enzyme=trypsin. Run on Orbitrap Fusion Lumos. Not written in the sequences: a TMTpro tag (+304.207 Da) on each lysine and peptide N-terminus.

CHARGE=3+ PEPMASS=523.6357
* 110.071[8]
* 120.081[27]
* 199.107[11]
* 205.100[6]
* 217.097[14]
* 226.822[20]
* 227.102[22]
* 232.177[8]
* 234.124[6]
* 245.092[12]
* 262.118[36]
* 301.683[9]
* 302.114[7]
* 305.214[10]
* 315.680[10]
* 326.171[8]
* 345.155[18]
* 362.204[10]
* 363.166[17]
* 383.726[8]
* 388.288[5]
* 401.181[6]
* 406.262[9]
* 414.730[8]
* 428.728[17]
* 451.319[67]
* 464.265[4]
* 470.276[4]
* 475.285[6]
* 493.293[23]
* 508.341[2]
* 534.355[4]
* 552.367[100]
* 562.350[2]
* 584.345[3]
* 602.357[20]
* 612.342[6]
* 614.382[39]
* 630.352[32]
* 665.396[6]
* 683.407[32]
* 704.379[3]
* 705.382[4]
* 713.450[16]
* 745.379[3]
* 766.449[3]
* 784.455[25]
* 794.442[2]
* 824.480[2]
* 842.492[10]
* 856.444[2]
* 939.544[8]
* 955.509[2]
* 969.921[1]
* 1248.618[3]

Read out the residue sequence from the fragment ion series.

Given a precursor m/z of 523.6357 and a charge of 3+, the neutral mass equals 1567.885 Da.

From a start of water plus a proton (19.018), the y ions read from the C-terminal end:
y1 451.319: +432.301 = K(+304.21)
y2 614.382: +163.063 = Y
y3 713.450: +99.068 = V
y4 842.492: +129.042 = E
y5 939.544: +97.052 = P
Difference between MH+ and the last y ion: 629.35 = unidentified residues

b ions read from the N-terminal end; the starting point is a proton (1.007):
b1 406.262: +405.255 = T with the terminal +304.21
b2 493.293: +87.031 = S
b3 630.352: +137.059 = H
b5 856.444: +226.092 = a gap that fits E + P (order open)
b6 955.509: +99.065 = V
Between the last b ion and the whole peptide (MH+ - H2O): 595.37 = a gap that fits K(+304.21) + Y (order open)

The matched peptide reads TSHPEVYK and has a calculated mass of 1567.886 Da.

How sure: 99%
Identified fragments:
y1: 451.319
y2: 614.382
b3: 630.352
b2: 493.293
a3: 602.357
b5 2+: 428.728
y3: 713.450
y4: 842.492
cleaved tag: 305.214
b3 2+: 315.680
b1: 406.262
internal PEV: 326.171
y5: 939.544
imm H: 110.071
b2-H2O: 475.285
b3-H2O: 612.342
y5 2+: 470.276
y4-H2O: 824.480
b5: 856.444
b6: 955.509